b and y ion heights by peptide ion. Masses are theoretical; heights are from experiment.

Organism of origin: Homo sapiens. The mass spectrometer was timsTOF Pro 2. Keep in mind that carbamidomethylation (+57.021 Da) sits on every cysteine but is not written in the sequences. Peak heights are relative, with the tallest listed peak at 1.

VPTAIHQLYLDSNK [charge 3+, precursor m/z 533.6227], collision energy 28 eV
[348.188,0.33] (y3)
[463.215,0.07] (y4)
[490.756,0.32] (y8++)
[559.285,0.45] (y9++)
[576.299,0.29] (y5)
[651.346,0.42] (y11++)
[701.870,0.54] (y12++)
[739.362,0.28] (y6)
[750.396,1.00] (y13++)
[852.446,0.12] (y7)
[980.505,0.27] (y8)
[1117.564,0.31] (y9)

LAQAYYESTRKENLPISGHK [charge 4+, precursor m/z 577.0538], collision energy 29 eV
[376.227,0.69] (y7++)
[384.224,0.47] (b4)
[428.225,0.53] (y4)
[638.362,1.00] (y6)
[690.391,0.62] (y12++)
[733.907,0.60] (y13++)
[751.446,0.71] (y7)
[798.429,0.71] (y14++)
[865.489,0.66] (y8)
[879.960,0.71] (y15++)
[961.492,0.36] (y16++)
[997.010,0.50] (y17++)

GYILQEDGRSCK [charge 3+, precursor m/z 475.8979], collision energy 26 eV
[304.153,0.62] (y5++)
[394.175,0.48] (y3)
[447.260,0.56] (b4)
[490.217,0.59] (y8++)
[546.759,0.96] (y9++)
[550.277,0.34] (y4)
[603.301,0.62] (y10++)
[607.298,0.52] (y5)
[704.361,0.26] (b6)
[722.325,0.48] (y6)
[851.368,0.64] (y7)
[979.426,1.00] (y8)
[1092.510,0.63] (y9)

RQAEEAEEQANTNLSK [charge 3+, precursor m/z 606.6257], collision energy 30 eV
[285.167,0.58] (b2)
[407.688,0.62] (b7++)
[461.272,0.71] (y4)
[536.239,0.86] (b9++)
[562.320,0.48] (y5)
[614.289,0.53] (b5)
[676.362,0.24] (y6)
[685.326,0.49] (b6)
[747.400,1.00] (y7)
[792.866,0.61] (b14++)
[814.369,0.25] (b7)
[875.458,0.30] (y8)
[943.412,0.77] (b8)
[1004.501,0.20] (y9)
[1133.543,0.65] (y10)

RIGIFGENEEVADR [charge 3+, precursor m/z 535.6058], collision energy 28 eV
[327.214,0.17] (b3)
[361.183,0.42] (y3)
[440.298,1.00] (b4)
[460.251,0.52] (y4)
[508.762,0.47] (b9++)
[587.366,0.32] (b5)
[589.294,0.74] (y5)
[644.388,0.57] (b6)
[718.337,0.34] (y6)
[773.430,0.90] (b7)
[832.380,0.41] (y7)
[887.473,0.13] (b8)
[961.422,0.06] (y8)
[1018.444,0.22] (y9)

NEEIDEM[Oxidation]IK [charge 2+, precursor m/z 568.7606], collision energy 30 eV
[373.135,0.32] (b3)
[536.275,0.44] (y4)
[651.302,1.00] (y5)
[730.289,0.07] (b6)
[764.386,0.81] (y6)
[877.324,0.38] (b7)
[893.428,0.88] (y7)
[990.408,0.21] (b8)
[1022.471,0.23] (y8)

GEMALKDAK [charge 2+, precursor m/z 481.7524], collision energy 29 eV
[318.112,0.33] (b3)
[333.177,0.47] (y3)
[389.149,0.33] (b4)
[461.272,0.44] (y4)
[502.233,0.31] (b5)
[574.356,1.00] (y5)
[630.328,0.04] (b6)
[645.393,0.77] (y6)
[745.355,0.30] (b7)
[776.433,0.52] (y7)
[816.392,0.38] (b8)

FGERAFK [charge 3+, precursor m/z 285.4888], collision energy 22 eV
[294.181,0.50] (y2)
[325.685,0.18] (y5++)
[354.195,0.93] (y6++)
[365.218,0.19] (y3)
[521.319,1.00] (y4)
[561.278,0.94] (b5)
[650.362,0.27] (y5)

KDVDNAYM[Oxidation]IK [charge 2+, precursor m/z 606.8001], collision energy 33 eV
[343.198,0.69] (b3)
[570.296,0.33] (y4)
[572.267,0.56] (b5)
[641.333,0.11] (y5)
[643.305,0.92] (b6)
[755.376,0.59] (y6)
[806.368,0.42] (b7)
[870.403,1.00] (y7)
[953.403,0.41] (b8)
[969.471,0.84] (y8)
[1066.487,0.62] (b9)
[1084.498,0.17] (y9)

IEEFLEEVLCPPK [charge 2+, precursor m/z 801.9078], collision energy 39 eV
[243.134,0.37] (b2)
[244.166,0.57] (y2)
[341.218,1.00] (y3)
[372.177,0.79] (b3)
[501.249,0.55] (y4)
[519.245,0.39] (b4)
[614.333,0.16] (y5)
[632.329,0.50] (b5)
[713.401,0.16] (y6)
[761.372,0.22] (b6)
[842.444,0.28] (y7)
[890.414,0.26] (b7)
[971.487,0.33] (y8)
[989.483,0.27] (b8)
[1084.571,0.37] (y9)
[1231.639,0.28] (y10)
[1262.597,0.27] (b10)
[1360.682,0.29] (y11)
[1489.724,0.14] (y12)

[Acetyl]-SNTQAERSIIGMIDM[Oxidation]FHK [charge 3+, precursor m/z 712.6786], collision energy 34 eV
[458.710,0.75] (b8++)
[473.199,0.42] (b4)
[497.728,0.49] (y8++)
[515.252,0.61] (b9++)
[544.236,1.00] (b5)
[571.794,0.89] (b10++)
[673.279,0.46] (b6)
[693.302,0.11] (y5)
[732.379,0.66] (y12++)
[796.900,0.63] (y13++)
[806.387,0.53] (y6)
[829.380,0.68] (b7)
[832.418,0.32] (y14++)
[916.412,0.35] (b8)
[937.427,0.18] (y7)
[994.448,0.49] (y8)
[995.461,0.37] (b17++)
[1003.993,0.46] (y17++)
[1029.496,0.10] (b9)
[1107.533,0.09] (y9)
[1142.580,0.56] (b10)
[1199.601,0.39] (b11)
[1330.642,0.19] (b12)